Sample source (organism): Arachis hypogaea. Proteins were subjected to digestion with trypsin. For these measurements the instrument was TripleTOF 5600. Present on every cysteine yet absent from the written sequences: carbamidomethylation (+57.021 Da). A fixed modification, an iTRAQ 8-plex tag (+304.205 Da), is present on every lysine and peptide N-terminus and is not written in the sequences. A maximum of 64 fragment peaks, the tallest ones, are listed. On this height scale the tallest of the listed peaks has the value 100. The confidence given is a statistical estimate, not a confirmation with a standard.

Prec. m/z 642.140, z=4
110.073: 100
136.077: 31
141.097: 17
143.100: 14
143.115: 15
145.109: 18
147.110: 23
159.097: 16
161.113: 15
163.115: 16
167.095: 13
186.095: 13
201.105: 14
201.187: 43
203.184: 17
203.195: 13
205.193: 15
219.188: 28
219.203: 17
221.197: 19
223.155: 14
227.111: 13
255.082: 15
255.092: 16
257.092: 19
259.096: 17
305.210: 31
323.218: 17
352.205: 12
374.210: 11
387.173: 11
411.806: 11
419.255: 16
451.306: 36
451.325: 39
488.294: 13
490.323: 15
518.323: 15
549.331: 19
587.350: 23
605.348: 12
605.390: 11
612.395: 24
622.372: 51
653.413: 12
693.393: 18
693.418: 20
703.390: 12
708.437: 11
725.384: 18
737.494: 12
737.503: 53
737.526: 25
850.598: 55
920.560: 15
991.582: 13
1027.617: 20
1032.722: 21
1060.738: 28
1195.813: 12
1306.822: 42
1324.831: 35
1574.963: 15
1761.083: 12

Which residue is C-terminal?
Lysine, written K.

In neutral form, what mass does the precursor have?
2564.531 Da, where the mass equals 4 times (m/z − 1.00728).

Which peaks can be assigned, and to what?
{"y1": 451.325, "y3": 622.372, "y4": 693.418, "y6": 920.560, "y7": 991.582, "b1": 737.503, "b2": 850.598, "b4": 1060.738, "b5 2+": 612.395, "b6": 1324.831, "b8": 1574.963, "b10 3+": 587.350, "y3-NH3": 605.348, "b6-H2O": 1306.822, "imm(H)": 110.073, "imm(Y)": 136.077, "intact tag": 305.210}

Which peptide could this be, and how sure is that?
1) KIPLYTHIANLAGNK | secure

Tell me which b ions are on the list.
b1, b2, b4, b5, b6, b8 and b10.

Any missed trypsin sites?
The chain stayed uncut after K1, which makes 1.